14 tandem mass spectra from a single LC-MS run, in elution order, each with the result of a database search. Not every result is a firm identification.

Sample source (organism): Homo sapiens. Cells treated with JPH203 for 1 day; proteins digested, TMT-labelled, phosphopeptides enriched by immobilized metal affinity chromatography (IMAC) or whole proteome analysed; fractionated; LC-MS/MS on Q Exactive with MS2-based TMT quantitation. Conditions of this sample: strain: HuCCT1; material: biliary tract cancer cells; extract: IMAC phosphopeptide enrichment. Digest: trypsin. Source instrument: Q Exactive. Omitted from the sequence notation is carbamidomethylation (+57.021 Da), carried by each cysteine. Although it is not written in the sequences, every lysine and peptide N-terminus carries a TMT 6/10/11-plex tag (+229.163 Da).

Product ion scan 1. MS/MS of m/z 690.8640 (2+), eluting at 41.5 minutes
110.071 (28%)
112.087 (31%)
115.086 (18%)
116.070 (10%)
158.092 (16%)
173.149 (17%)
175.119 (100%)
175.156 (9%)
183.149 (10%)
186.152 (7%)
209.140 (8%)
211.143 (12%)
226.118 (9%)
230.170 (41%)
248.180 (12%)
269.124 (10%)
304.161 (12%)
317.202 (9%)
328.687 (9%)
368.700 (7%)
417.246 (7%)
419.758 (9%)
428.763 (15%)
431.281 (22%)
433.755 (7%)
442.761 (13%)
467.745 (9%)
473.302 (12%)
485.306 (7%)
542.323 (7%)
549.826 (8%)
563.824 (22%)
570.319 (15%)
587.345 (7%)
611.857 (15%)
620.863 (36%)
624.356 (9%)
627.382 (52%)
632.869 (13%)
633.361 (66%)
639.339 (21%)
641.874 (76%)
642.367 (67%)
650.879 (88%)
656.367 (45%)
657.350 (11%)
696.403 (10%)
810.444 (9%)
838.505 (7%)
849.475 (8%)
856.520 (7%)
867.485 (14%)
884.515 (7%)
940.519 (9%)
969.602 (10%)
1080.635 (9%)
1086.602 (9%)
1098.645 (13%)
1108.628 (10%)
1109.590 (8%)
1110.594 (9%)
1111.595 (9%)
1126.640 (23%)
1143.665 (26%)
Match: SRNS(+79.97)PLLER
Est. probability: 0.99
Mods: phosphorylation on S4
Molecular formula: C52[13C]4H99N17[15N]O20P
Calculated monoisotopic mass: 1379.7125 Da
Error: +0.7 ppm
Backbone bonds with an ion: 7 of 8
Order not shown by the fragments: P5-L6
Peak identities:
- imm. R-NH3, 112.087
- y1-NH3, 158.092
- y1, 175.119
- intact tag, 230.170
- y2, 304.161
- b1, 317.202
- b4-H3PO4^2, 328.687
- y3, 417.246
- b6-H3PO4^2, 433.755
- b2, 473.302
- b3-NH3, 570.319
- b3, 587.345
- y5, 627.382
- prec-H3PO4^2, 641.874
- b4-H3PO4, 656.367
- y6-H3PO4, 696.403
- y7-H3PO4, 810.444
- b8-H3PO4, 1108.628

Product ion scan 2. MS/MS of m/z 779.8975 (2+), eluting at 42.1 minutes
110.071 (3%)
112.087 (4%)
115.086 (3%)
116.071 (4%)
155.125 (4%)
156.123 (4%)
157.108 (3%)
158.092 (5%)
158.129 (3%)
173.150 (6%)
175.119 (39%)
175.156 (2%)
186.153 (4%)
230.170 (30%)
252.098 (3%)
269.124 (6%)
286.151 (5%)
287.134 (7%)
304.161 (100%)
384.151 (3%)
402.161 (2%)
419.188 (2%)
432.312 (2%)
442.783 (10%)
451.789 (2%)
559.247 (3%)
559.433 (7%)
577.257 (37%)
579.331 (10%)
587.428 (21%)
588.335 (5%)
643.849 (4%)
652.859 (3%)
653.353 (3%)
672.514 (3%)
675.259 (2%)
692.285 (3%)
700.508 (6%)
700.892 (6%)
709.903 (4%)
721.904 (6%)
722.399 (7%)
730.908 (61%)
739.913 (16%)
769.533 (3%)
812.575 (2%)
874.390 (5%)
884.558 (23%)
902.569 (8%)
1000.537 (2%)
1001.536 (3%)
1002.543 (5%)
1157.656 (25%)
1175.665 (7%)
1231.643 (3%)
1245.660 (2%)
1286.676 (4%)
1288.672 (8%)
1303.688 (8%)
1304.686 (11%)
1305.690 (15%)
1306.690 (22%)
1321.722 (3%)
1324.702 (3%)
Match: KLS(+79.97)DASDER
Est. probability: 0.99
Mods: phosphorylation on S3
Molecular formula: C56[13C]8H110N15[15N]2O25P
Calculated monoisotopic mass: 1557.7805 Da
Error: -0.1 ppm
Backbone bonds with an ion: 7 of 8
Order not shown by the fragments: A5-S6
Peak identities:
- imm. R-NH3, 112.087
- y1-H2O, 157.108
- y1-NH3, 158.092
- y1, 175.119
- intact tag, 230.170
- y2-H2O, 286.151
- y2-NH3, 287.134
- y2, 304.161
- y3-NH3, 402.161
- y3, 419.188
- b4-H3PO4^2, 442.783
- y5-H2O, 559.247
- a1, 559.433
- y5, 577.257
- b7-H3PO4^2, 579.331
- b1, 587.428
- b8-H3PO4^2, 643.849
- a2, 672.514
- y6-NH3, 675.259
- y6, 692.285
- b2, 700.508
- prec-H3PO4^2, 730.908
- b3-H3PO4, 769.533
- y8-H3PO4, 874.390
- b4-H3PO4, 884.558
- b7-H3PO4, 1157.656

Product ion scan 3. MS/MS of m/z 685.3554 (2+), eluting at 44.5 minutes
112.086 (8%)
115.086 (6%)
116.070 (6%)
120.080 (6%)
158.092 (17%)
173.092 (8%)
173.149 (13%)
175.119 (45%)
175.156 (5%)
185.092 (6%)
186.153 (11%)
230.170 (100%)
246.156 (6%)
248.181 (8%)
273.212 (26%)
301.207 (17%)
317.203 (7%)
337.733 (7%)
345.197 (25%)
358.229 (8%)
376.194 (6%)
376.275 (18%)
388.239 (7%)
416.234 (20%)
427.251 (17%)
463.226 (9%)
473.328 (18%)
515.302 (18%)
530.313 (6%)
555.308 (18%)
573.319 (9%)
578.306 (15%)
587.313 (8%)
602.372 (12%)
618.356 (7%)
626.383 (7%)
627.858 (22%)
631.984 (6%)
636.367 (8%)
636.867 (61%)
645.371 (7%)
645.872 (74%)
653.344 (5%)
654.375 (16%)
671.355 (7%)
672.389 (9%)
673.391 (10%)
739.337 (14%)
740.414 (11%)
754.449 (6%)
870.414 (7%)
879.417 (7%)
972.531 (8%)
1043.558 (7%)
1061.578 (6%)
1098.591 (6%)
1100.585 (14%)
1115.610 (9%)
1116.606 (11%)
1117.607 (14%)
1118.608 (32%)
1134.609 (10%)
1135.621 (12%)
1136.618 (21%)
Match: AGS(+79.97)QVVATTAR
Est. probability: 0.98
Mods: phosphorylation on S3
Molecular formula: C51[13C]4H98N16[15N]O21P
Calculated monoisotopic mass: 1368.6965 Da
Error: -0.2 ppm
Backbone bonds with an ion: 5 of 10
Order not shown by the fragments: S3-V5, V6-T9
Peak identities:
- imm. R-NH3, 112.086
- y1-NH3, 158.092
- y1, 175.119
- intact tag, 230.170
- y2, 246.156
- a1, 273.212
- b1, 301.207
- b2, 358.229
- b3-H3PO4, 427.251
- b4-H3PO4, 555.308
- y6, 618.356
- prec-H3PO4^2, 636.367
- b5-H3PO4, 654.375

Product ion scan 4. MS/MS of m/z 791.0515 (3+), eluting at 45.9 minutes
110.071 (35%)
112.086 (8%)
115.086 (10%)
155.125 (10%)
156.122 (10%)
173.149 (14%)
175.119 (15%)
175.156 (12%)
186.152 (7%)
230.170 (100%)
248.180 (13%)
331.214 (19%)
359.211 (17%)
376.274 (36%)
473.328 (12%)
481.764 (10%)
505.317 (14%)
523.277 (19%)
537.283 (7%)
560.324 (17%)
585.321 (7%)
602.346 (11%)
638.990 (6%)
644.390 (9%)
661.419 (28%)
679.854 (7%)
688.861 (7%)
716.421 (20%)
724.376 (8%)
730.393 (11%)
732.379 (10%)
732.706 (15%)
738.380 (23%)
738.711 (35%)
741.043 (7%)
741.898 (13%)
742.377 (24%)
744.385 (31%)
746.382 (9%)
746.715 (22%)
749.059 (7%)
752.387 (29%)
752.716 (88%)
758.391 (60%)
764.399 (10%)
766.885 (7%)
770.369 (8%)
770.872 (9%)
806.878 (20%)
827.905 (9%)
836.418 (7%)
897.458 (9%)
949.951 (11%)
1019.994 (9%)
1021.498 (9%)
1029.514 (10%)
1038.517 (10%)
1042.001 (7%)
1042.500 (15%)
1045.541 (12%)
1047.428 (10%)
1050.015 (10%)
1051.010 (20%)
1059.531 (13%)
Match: ESRPS(+79.97)EEREWDREK
Est. probability: 0.99
Mods: phosphorylation on S5
Molecular formula: C91[13C]8H158N27[15N]2O36P
Calculated monoisotopic mass: 2370.1371 Da
Error: -1.9 ppm
Backbone bonds with an ion: 7 of 13
Order not shown by the fragments: S2-R3, P4-E6, E7-E9, W10-D11
Peak identities:
- imm. R-NH3, 112.086
- intact tag, 230.170
- y3^2, 331.214
- b1, 359.211
- y1, 376.274
- y5^2, 481.764
- y2, 505.317
- y6-H2O^2, 537.283
- b3-NH3, 585.321
- b3, 602.346
- y3-NH3, 644.390
- y3, 661.419
- y8-H2O^2, 679.854
- y8^2, 688.861
- y9-H2O^2, 744.385
- prec-H3PO4^3, 758.391
- b11-H3PO4^2, 806.878
- y11-H3PO4^2, 836.418
- b6-H3PO4, 897.458

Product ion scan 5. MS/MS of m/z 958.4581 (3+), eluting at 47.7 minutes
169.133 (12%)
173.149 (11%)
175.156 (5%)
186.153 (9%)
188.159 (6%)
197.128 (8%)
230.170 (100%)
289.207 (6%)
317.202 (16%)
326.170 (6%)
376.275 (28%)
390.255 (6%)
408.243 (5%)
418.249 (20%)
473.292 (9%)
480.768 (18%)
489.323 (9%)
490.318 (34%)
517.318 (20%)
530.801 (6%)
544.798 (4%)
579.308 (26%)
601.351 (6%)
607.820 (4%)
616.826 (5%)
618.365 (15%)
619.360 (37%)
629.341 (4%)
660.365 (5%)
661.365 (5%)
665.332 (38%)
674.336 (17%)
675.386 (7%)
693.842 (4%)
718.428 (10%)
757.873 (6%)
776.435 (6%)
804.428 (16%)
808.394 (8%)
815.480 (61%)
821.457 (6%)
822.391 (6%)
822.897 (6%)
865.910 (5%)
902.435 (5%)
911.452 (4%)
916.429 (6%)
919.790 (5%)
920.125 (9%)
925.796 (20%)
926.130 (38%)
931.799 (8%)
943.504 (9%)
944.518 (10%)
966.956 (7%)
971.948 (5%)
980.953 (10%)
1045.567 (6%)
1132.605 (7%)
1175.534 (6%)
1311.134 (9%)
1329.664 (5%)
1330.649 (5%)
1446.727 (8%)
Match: STVTGERQS(+79.97)GDGQESTEPVENK
Est. probability: 0.99
Mods: phosphorylation on S9
Molecular formula: C108[13C]8H192N31[15N]2O49P
Calculated monoisotopic mass: 2872.3493 Da
Error: +1.1 ppm
Backbone bonds with an ion: 17 of 21
Order not shown by the fragments: S9-D11, G12-E14
Peak identities:
- PV-CO internal, 169.133
- PV internal, 197.128
- intact tag, 230.170
- a1, 289.207
- b1, 317.202
- EPV internal, 326.170
- y1, 376.275
- a2, 390.255
- y5^2, 408.243
- b2, 418.249
- y2-NH3, 473.292
- b7^2, 480.768
- a3, 489.323
- y2, 490.318
- b3, 517.318
- b8^2, 544.798
- b9-H3PO4^2, 579.308
- y3-H2O, 601.351
- b10-H3PO4^2, 607.820
- b4, 618.365
- y3, 619.360
- b11-H3PO4^2, 665.332
- b5, 675.386
- b12-H3PO4^2, 693.842
- y4, 718.428
- b13-H3PO4^2, 757.873
- a6, 776.435
- b6, 804.428
- y5, 815.480
- b14-H3PO4^2, 822.391
- b14-H3PO4^2 M+1, 822.897
- b15-H3PO4^2, 865.910
- b16-H3PO4^2, 916.429
- prec-H3PO4^3, 925.796
- prec-H3PO4^3 M+1, 926.130
- b7-NH3, 943.504
- y6, 944.518
- b17-H3PO4^2, 980.953
- y7, 1045.567
- y8, 1132.605
- b11-H3PO4, 1329.664
- y11, 1446.727

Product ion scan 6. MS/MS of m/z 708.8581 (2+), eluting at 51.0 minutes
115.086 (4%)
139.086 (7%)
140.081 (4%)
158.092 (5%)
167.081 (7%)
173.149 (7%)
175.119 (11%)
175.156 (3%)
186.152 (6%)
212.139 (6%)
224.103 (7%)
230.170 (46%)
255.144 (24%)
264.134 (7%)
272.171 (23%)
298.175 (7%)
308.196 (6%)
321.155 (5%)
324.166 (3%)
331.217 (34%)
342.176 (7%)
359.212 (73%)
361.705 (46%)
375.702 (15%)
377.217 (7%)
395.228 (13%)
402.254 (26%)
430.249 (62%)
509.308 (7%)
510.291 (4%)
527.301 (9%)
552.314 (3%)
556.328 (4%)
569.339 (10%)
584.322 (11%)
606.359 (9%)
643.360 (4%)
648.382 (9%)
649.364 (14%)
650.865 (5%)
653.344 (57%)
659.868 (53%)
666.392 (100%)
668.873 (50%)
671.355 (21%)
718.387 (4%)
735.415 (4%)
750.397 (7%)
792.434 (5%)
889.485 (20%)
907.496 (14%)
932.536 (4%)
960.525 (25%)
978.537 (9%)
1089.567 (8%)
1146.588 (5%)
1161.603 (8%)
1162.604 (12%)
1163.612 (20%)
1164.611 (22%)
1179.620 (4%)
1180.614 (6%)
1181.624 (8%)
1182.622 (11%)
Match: EAPGS(+79.97)PPLSPR
Est. probability: 0.99
Mods: phosphorylation on S5
Molecular formula: C56[13C]4H99N15[15N]O21P
Calculated monoisotopic mass: 1415.7013 Da
Error: +0.3 ppm
Backbone bonds with an ion: 8 of 10
Order not shown by the fragments: P7-S9
Peak identities:
- y1-NH3, 158.092
- y1, 175.119
- intact tag, 230.170
- y2-NH3, 255.144
- y2, 272.171
- PLS internal, 298.175
- PPL internal, 308.196
- a1, 331.217
- y3-NH3, 342.176
- b1, 359.212
- PPLS internal, 395.228
- a2, 402.254
- b2, 430.249
- b3, 527.301
- y5-NH3, 552.314
- a4, 556.328
- y5, 569.339
- b4, 584.322
- y6-H2O, 648.382
- y6-NH3, 649.364
- b5-H3PO4, 653.344
- prec-H3PO4^2, 659.868
- y6, 666.392
- y7-H3PO4, 735.415
- b6-H3PO4, 750.397
- y8-H3PO4, 792.434
- y9-H3PO4, 889.485
- b8-H3PO4, 960.525

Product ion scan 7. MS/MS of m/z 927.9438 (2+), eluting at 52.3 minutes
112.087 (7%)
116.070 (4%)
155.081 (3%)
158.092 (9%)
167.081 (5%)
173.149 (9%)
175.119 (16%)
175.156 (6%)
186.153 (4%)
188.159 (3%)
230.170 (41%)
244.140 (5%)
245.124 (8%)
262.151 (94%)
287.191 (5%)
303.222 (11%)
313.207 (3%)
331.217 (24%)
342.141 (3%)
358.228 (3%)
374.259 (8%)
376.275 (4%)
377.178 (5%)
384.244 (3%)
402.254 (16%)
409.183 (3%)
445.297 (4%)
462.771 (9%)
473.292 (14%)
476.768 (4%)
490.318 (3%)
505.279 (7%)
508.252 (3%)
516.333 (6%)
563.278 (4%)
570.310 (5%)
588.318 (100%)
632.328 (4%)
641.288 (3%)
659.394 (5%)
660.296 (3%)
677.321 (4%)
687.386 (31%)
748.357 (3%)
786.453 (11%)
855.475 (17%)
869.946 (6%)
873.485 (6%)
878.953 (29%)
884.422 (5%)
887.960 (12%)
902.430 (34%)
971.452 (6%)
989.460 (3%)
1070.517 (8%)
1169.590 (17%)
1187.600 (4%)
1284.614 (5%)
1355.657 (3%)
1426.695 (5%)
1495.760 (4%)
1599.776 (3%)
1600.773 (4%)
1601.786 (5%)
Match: TAADVVS(+79.97)PGANSVDSR
Est. probability: 0.99
Mods: phosphorylation on S7
Molecular formula: C70[13C]4H125N21[15N]O31P
Calculated monoisotopic mass: 1853.8723 Da
Error: +0.4 ppm
Backbone bonds with an ion: 13 of 15
Order not shown by the fragments: P8-G9, S12-V13
Peak identities:
- imm. R-NH3, 112.087
- PG internal, 155.081
- y1-NH3, 158.092
- y1, 175.119
- intact tag, 230.170
- y2-H2O, 244.140
- y2-NH3, 245.124
- y2, 262.151
- a1, 303.222
- b1, 331.217
- a2, 374.259
- y3, 377.178
- b2-H2O, 384.244
- b2, 402.254
- a3, 445.297
- b3, 473.292
- y5, 563.278
- b4-H2O, 570.310
- b4, 588.318
- a5, 659.394
- y6-NH3, 660.296
- y6, 677.321
- b5, 687.386
- y7, 748.357
- b6, 786.453
- b7-H3PO4, 855.475
- prec-H3PO4^2, 878.953
- y9-H2O, 884.422
- y9, 902.430
- y10-H3PO4, 971.452
- y11-H3PO4, 1070.517
- y12-H3PO4, 1169.590
- y13-H3PO4, 1284.614
- y14-H3PO4, 1355.657
- y15-H3PO4, 1426.695
- b14-H3PO4, 1495.760

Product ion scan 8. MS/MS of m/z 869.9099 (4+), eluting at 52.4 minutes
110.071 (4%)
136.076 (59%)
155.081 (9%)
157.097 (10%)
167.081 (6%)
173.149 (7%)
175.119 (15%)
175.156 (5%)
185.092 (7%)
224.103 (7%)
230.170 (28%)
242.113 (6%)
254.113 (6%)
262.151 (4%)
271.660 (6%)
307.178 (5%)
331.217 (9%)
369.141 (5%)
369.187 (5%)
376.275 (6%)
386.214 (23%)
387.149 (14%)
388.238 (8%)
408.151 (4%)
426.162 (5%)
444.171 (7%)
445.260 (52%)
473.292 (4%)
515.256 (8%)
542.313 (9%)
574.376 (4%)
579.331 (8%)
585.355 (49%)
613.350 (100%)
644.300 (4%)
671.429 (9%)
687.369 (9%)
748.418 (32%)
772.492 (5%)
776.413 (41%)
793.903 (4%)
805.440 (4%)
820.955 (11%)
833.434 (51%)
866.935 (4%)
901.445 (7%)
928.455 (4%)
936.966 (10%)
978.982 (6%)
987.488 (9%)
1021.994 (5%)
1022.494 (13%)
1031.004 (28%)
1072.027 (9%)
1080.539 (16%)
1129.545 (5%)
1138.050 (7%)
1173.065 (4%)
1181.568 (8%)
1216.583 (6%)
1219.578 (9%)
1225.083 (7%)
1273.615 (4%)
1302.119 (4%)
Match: TGGPAYGPSSDVSTAS(+79.97)ETESEKREEPNR
Est. probability: 0.90
Other possibilities: TGGPAYGPSSDVSTASET(+79.97)ESEKREEPNR, 0.05
The site of the modification is ambiguous.
Mods: phosphorylation on S16
Molecular formula: C135[13C]8H229N38[15N]2O58P
Calculated monoisotopic mass: 3475.6146 Da
Error: -1.2 ppm
Backbone bonds with an ion: 15 of 27
Order not shown by the fragments: P8-D11, V12-S16, E17-E19, S20-E21, K22-R23, P26-N27
Peak identities for the leading candidate:
- imm. Y, 136.076
- GP internal, 155.081
- PS-CO internal, 157.097
- PS-H2O internal, 167.081
- y1, 175.119
- PS internal, 185.092
- GPS-H2O internal, 224.103
- intact tag, 230.170
- GPS internal, 242.113
- b1, 331.217
- y3-NH3, 369.187
- y3, 386.214
- PSSD internal, 387.149
- b2, 388.238
- b3, 445.260
- y4, 515.256
- b4, 542.313
- y7^2, 579.331
- a5, 585.355
- b5, 613.350
- y5, 644.300
- y9^2, 687.369
- a6, 748.418
- b6, 776.413
- y11-NH3^2, 793.903
- a7, 805.440
- b7, 833.434
- y12^2, 866.935
- y13-H3PO4^2, 901.445
- y14-H3PO4^2, 936.966
- y15-H3PO4^2, 987.488
- y16-H3PO4^2, 1031.004
- y17-H3PO4^2, 1080.539
- y18-H3PO4^2, 1138.050
- y19-H3PO4^2, 1181.568
- b11, 1219.578
- y20-H3PO4^2, 1225.083
- y21-H3PO4^2, 1273.615
- y22-H3PO4^2, 1302.119

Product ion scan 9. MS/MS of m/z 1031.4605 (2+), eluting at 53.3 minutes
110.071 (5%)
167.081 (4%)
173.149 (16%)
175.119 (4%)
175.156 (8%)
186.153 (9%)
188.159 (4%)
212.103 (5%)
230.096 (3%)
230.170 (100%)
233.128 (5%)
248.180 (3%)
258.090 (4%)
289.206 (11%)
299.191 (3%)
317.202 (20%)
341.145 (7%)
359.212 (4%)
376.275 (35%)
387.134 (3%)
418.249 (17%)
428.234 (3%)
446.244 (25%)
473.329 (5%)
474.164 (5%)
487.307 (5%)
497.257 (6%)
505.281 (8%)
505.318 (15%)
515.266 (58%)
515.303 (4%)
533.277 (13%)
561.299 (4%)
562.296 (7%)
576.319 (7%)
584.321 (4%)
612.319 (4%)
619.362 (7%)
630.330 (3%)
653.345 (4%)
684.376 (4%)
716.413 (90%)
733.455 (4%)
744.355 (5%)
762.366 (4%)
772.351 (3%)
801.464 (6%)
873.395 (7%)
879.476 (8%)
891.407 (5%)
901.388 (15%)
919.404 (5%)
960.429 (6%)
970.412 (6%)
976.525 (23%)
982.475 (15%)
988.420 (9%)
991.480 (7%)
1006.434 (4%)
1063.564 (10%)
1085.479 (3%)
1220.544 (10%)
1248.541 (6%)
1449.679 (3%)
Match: SES(+79.97)PCESPYPNEK
Est. probability: 0.50
Other possibilities: SESPCES(+79.97)PYPNEK, 0.40
The site of the modification is ambiguous.
Peak identities for the leading candidate:
- PN internal, 212.103
- PC-CO internal, 230.096
- intact tag, 230.170
- PC internal, 258.090
- a1, 289.206
- b1, 317.202
- PNE internal, 341.145
- y1, 376.275
- PCE internal, 387.134
- a2, 418.249
- b2-H2O, 428.234
- b2, 446.244
- PCES internal, 474.164
- y2-H2O, 487.307
- y2, 505.318
- b3-H3PO4, 515.266
- b4-H3PO4, 612.319
- y3, 619.362
- y4, 716.413
- b5-H3PO4, 772.351
- y5, 879.476
- b6-H3PO4, 901.388
- y6, 976.525
- prec-H3PO4^2, 982.475
- b7-H3PO4, 988.420
- y7, 1063.564
- b8-H3PO4, 1085.479
- b9-H3PO4, 1248.541
- y10, 1449.679

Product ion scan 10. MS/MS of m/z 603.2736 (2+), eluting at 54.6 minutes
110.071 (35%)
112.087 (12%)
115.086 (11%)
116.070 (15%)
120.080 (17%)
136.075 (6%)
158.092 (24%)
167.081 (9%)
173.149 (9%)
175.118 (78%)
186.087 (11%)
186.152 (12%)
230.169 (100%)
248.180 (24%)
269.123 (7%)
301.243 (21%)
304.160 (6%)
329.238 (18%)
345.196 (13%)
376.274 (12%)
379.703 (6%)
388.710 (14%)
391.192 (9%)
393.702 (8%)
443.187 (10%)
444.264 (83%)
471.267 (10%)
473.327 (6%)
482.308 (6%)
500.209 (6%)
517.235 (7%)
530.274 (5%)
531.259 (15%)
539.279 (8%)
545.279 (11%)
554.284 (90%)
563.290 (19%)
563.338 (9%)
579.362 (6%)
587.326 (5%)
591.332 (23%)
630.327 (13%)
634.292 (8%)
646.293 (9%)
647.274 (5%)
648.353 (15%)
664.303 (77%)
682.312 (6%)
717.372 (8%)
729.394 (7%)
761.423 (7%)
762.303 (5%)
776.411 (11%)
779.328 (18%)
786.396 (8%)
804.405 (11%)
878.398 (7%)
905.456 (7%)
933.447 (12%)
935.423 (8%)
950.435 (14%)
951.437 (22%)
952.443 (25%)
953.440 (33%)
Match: VDFGS(+79.97)SER
Est. probability: 0.85
Other possibilities: VDFGSS(+79.97)ER, 0.15
The site of the modification is ambiguous.
Mods: phosphorylation on S5
Molecular formula: C45[13C]4H78N12[15N]O20P
Calculated monoisotopic mass: 1204.5328 Da
Error: -0.1 ppm
Backbone bonds with an ion: 7 of 7
Order not shown by the fragments: none
Peak identities for the leading candidate:
- imm. R-NH3, 112.087
- imm. F, 120.080
- y1-NH3, 158.092
- y1, 175.118
- intact tag, 230.169
- a1, 301.243
- y2, 304.160
- b1, 329.238
- y3, 391.192
- b2, 444.264
- y5-H3PO4, 517.235
- prec-H3PO4^2, 554.284
- a3, 563.338
- b3, 591.332
- b4, 648.353
- y6-H3PO4, 664.303
- b5-H3PO4, 717.372
- y7-H3PO4, 779.328
- b6-H3PO4, 804.405
- b7-H3PO4, 933.447

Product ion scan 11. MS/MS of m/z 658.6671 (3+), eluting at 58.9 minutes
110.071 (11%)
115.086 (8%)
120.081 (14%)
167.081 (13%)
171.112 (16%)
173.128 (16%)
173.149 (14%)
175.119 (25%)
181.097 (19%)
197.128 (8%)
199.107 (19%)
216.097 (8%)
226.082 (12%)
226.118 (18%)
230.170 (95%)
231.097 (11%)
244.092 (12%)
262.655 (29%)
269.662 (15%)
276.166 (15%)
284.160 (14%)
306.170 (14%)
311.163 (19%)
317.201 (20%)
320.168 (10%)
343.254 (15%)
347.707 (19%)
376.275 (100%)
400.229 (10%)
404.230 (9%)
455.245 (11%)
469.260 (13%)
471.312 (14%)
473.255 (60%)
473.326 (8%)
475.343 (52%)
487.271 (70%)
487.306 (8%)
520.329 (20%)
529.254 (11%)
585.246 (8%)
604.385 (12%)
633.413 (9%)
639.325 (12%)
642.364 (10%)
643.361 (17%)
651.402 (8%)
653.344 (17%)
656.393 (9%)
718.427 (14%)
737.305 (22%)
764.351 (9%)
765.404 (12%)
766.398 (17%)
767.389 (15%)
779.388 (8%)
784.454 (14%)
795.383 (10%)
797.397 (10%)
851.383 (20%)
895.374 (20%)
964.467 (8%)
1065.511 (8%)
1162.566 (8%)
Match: SSS(+79.97)PSASLTENEVK
Est. probability: 0.95
Mods: phosphorylation on S3
Molecular formula: C74[13C]8H139N18[15N]2O33P
Calculated monoisotopic mass: 1972.9760 Da
Error: +1.8 ppm
Backbone bonds with an ion: 6 of 13
Order not shown by the fragments: S3-E10
Peak identities:
- intact tag, 230.170
- b1, 317.201
- y1, 376.275
- b2, 404.230
- b3-H3PO4, 473.255
- y2, 475.343
- y3, 604.385
- y4, 718.427
- b5-H2O, 737.305
- b7-H2O, 895.374

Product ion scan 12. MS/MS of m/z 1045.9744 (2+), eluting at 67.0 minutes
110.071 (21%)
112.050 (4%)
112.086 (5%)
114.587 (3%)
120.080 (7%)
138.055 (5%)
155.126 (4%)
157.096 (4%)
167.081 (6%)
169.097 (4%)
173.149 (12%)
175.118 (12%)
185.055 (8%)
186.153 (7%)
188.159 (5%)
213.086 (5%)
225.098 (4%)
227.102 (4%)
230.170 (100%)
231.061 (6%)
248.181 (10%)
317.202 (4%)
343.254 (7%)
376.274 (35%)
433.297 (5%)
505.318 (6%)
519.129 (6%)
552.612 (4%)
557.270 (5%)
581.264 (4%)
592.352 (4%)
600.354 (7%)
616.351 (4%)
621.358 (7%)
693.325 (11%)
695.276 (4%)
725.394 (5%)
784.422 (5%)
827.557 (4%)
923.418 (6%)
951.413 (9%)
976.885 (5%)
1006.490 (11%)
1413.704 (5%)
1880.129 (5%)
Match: SSSSDEEY(+79.97)IYMNK
Est. probability: 0.98
Mods: phosphorylation on Y8
Molecular formula: C81[13C]8H138N17[15N]2O34PS
Calculated monoisotopic mass: 2089.9321 Da
Error: +1.0 ppm
Backbone bonds with an ion: 6 of 12
Order not shown by the fragments: S2-D5, Y8-I9, M11-N12
Peak identities:
- intact tag, 230.170
- b1, 317.202
- y1, 376.274
- y3, 621.358
- b5, 693.325
- y4, 784.422
- a7, 923.418
- b7, 951.413

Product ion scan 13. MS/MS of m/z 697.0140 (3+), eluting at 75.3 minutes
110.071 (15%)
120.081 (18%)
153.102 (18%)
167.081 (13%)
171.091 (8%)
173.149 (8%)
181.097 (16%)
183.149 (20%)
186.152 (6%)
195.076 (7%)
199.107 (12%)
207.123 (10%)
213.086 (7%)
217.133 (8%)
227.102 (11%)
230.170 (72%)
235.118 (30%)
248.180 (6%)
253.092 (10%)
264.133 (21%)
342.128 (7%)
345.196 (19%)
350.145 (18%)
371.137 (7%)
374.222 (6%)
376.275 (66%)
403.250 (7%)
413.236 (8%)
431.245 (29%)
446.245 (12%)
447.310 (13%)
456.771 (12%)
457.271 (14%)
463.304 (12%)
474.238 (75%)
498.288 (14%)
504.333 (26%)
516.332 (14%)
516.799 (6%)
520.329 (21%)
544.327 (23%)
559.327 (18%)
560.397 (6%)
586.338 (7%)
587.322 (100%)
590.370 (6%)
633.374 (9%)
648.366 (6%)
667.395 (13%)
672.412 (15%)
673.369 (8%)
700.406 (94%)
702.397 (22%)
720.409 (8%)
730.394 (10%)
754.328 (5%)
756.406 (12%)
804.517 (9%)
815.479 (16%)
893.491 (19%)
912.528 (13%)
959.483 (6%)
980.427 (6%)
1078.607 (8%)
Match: DEILPTT(+79.97)PIS(+79.97)EQK
Est. probability: 0.75
Other possibilities: DEILPT(+79.97)TPIS(+79.97)EQK, 0.20
The site of the modification is ambiguous.
Peak identities for the leading candidate:
- PT-H2O internal, 181.097
- PT internal, 199.107
- intact tag, 230.170
- b1, 345.196
- y1, 376.275
- a2, 446.245
- y6-H3PO4^2, 456.771
- y6-H3PO4^2 M+1, 457.271
- b2, 474.238
- y2, 504.333
- a3, 559.327
- b3, 587.322
- y3, 633.374
- a4, 672.412
- b4, 700.406
- y4-H3PO4, 702.397
- y5-H3PO4, 815.479
- y6-H3PO4, 912.528

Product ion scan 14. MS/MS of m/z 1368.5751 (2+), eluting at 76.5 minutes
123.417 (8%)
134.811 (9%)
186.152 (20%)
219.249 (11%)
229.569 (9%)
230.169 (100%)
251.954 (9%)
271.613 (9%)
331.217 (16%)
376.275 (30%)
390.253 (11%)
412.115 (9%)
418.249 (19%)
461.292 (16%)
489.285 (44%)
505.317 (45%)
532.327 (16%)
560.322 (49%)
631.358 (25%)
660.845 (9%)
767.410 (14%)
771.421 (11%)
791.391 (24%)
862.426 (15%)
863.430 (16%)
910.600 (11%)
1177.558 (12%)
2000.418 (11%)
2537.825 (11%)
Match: TSAAACAVTDLS(+79.97)DDS(+79.97)DFDEK
Est. probability: 0.85
Other possibilities: TSAAACAVT(+79.97)DLSDDS(+79.97)DFDEK, 0.10
The site of the modification is ambiguous.
Mods: phosphorylation on S12 and phosphorylation on S15
Molecular formula: C101[13C]8H174N24[15N]2O49P2S
Calculated monoisotopic mass: 2735.1328 Da
Error: +1.0 ppm
Backbone bonds with an ion: 11 of 19
Order not shown by the fragments: V8-D10, L11-D16, F17-D18
Peak identities for the leading candidate:
- intact tag, 230.169
- b1, 331.217
- y1, 376.275
- a2, 390.253
- b2, 418.249
- a3, 461.292
- b3, 489.285
- y2, 505.317
- a4, 532.327
- b4, 560.322
- b5, 631.358
- y4, 767.410
- b6, 791.391
- b7, 862.426
- b7 M+1, 863.430
- b10, 1177.558